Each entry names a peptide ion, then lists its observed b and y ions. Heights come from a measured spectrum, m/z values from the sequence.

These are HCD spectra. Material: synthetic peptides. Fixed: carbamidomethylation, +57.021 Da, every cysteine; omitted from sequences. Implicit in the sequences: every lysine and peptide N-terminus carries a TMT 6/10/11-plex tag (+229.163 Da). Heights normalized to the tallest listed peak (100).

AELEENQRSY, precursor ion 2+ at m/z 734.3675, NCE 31
182.081	9	y1
269.113	20	y2
301.207	34	b1
425.214	9	y3
430.250	64	b2
543.334	46	b3
553.273	11	y4
600.315	99	b8²⁺
643.831	31	b9²⁺
667.316	53	y5
672.377	100	b4
796.358	52	y6
801.419	91	b5
915.462	51	b6
925.401	29	y7
1038.485	60	y8
1043.521	33	b7
1167.528	48	y9

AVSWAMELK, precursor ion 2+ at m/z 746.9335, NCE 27
301.207	72	b1
376.276	72	y1
400.276	100	b2
487.308	45	b3
489.360	67	y2
618.402	32	y3
673.387	43	b4
744.424	55	b5
749.443	51	y4
820.480	65	y5
875.465	25	b6
1004.507	48	b7
1006.559	25	y6
1093.591	62	y7
1117.591	25	b8
1192.660	33	y8

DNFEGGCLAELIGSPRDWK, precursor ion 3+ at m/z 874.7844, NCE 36
345.197	60	b1
376.276	30	y1
459.240	35	b2
465.772	20	y5²⁺
509.288	11	y6²⁺
537.798	18	y7²⁺
562.355	100	y2
594.340	16	y8²⁺
606.308	35	b3
650.882	65	y9²⁺
677.382	22	y3
715.404	14	y10²⁺
735.351	69	b4
750.922	15	y11²⁺
792.373	21	b5
807.464	15	y12²⁺
833.483	2	y4
849.394	35	b6
887.480	9	y13²⁺
915.990	13	y14²⁺
930.536	19	y5
944.501	64	y15²⁺
973.486	9	b16²⁺
1009.022	28	y16²⁺
1009.425	62	b7
1017.568	9	y6
1030.999	63	b17²⁺
1074.589	57	y7
1082.557	23	y17²⁺
1122.509	34	b8
1124.039	4	b18²⁺
1139.578	45	y18²⁺
1187.673	31	y8
1193.546	29	b9
1300.757	20	y9
1322.588	53	b10
1429.800	13	y10
1435.672	24	b11
1500.837	13	y11
1548.757	7	b12
1605.778	3	b13
1613.921	4	y12
1692.810	3	b14
1887.995	3	y15

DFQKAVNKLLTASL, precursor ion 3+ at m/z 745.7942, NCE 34
132.102	17	y1
219.134	52	y2
290.171	5	y3
345.197	100	b1
391.219	5	y4
489.295	57	b4²⁺
492.266	19	b2
504.303	2	y5
524.813	79	b5²⁺
574.347	67	b6²⁺
620.324	21	b3
631.369	31	b7²⁺
808.529	12	y11²⁺
809.998	21	b8²⁺
866.540	17	b9²⁺
872.558	12	y12²⁺
923.082	19	b10²⁺
946.093	19	y13²⁺
973.606	12	b11²⁺
977.582	5	b4
1009.124	5	b12²⁺
1048.619	7	b5
1088.688	19	y8
1147.688	7	b6
1187.756	7	y9
1258.793	7	y10
1261.730	5	b7

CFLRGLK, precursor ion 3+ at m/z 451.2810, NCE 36
245.184	3	y2²⁺
351.745	8	y4²⁺
376.276	90	y1
390.201	67	b1
403.731	26	b4²⁺
408.287	6	y5²⁺
432.242	7	b5²⁺
481.821	18	y6²⁺
488.784	5	b6²⁺
489.360	24	y2
537.269	85	b2
546.381	100	y3
650.353	30	b3

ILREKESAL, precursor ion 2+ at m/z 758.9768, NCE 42
343.254	100	b1
456.338	49	b2
531.311	12	y7²⁺
549.874	14	b5²⁺
587.853	10	y8²⁺
612.439	28	b3
614.395	63	b6²⁺
657.911	27	b7²⁺
693.429	31	b8²⁺
741.482	41	b4
776.472	20	y5
905.514	27	y6
1061.615	12	y7
1174.699	25	y8

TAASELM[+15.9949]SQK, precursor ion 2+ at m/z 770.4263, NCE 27
331.218	78	b1
376.276	92	y1
402.255	76	b2
473.292	74	b3
504.334	32	y2
560.324	39	b4
591.366	59	y3
689.367	100	b5
802.451	60	b6
851.486	46	y5
949.486	42	b7
1067.560	65	y7
1138.598	52	y8
1164.577	40	b9
1209.635	43	y9